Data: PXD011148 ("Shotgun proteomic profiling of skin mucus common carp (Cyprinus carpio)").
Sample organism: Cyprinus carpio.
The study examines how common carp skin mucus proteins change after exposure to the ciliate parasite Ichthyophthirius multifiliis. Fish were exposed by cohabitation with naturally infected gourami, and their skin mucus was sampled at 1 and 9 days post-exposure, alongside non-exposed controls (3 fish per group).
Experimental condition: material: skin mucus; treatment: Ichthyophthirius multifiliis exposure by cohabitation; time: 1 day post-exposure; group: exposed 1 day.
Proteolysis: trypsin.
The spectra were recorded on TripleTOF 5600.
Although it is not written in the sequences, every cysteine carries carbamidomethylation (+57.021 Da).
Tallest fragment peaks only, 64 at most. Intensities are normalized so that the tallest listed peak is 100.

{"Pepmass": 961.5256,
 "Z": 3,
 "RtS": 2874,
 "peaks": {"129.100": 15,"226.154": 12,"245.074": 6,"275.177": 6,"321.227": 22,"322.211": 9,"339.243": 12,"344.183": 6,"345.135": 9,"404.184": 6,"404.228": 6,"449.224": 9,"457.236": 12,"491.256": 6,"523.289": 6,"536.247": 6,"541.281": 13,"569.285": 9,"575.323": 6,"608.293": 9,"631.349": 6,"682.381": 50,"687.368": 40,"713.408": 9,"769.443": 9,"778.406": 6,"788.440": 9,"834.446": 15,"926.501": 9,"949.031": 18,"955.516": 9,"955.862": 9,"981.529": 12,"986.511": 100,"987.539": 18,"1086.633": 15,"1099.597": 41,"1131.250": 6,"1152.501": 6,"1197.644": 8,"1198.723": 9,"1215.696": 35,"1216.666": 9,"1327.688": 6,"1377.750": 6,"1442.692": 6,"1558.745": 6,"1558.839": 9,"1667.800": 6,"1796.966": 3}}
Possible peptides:
* KPLPDHVSIVEPKDEVLPTTPVSEQK, probability 90%
Mods: none; Formula: C129H212N32O42; Calculated monoisotopic mass: 2881.5437 Da; Mass error: +3.9 ppm; Backbone bonds with an ion: 9 of 25; Measured neutral mass: 2881.555 Da
Assigned peaks: 226.154: b2; 321.227: b3-H2O; 322.211: b3-NH3; 339.243: b3; 344.183: y6^2; 536.247: int PDHVS; 682.381: int PKDEVL; 687.368: y6; 769.443: b7-H2O; 834.446: y15^2; 949.031: b17^2; 955.516: precursor-H2O^3; 955.862: precursor-NH3^3; 986.511: y9; 1086.633: b10; 1099.597: y10; 1197.644: b11-H2O; 1215.696: b11; 1327.688: y12; 1377.750: y25^2